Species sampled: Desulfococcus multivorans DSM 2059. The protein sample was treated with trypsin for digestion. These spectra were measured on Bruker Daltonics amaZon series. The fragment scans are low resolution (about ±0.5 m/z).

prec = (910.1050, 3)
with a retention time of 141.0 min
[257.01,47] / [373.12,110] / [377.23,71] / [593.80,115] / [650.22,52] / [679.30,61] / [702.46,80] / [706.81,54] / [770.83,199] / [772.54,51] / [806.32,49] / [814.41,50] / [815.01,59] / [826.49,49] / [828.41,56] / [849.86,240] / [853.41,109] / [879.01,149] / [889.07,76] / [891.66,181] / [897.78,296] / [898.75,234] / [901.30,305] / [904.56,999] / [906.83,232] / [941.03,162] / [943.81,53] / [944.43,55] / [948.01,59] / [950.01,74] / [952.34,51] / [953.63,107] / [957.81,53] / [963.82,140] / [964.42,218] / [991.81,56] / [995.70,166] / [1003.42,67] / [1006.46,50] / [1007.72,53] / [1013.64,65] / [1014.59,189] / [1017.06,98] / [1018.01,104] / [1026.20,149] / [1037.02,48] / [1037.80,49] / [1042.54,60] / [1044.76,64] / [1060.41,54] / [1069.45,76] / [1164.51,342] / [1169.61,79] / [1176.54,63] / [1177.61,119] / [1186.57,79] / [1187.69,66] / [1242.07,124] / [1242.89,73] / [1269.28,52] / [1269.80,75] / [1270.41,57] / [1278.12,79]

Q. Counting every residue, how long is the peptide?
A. The peptide has 24 residues.

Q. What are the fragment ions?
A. 377.23 = y3, 679.30 = y6, 826.49 = y7, 849.86 = y14^2, 906.83 = y15^2, 963.82 = y16^2, 1164.51 = y20^2, 702.46 = b7, 1186.57 = b11, 593.80 = b11^2, 706.81 = b13^2, 770.83 = b14^2, 901.30 = b16^2, 1176.54 = b21^2, 1242.07 = b22^2, 1169.61 = b11-NH3, 373.12 = a4, 1187.69 = b11+i

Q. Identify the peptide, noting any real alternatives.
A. DGDIGMITLNRPEQFNTFSSQMAR
Match probability: 99%
Alternatives: n/a

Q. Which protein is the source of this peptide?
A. Enoyl-CoA hydratase domain-containing protein 3, mitochondrial (dsmv_3133, S7UMY0), residues 11 to 34.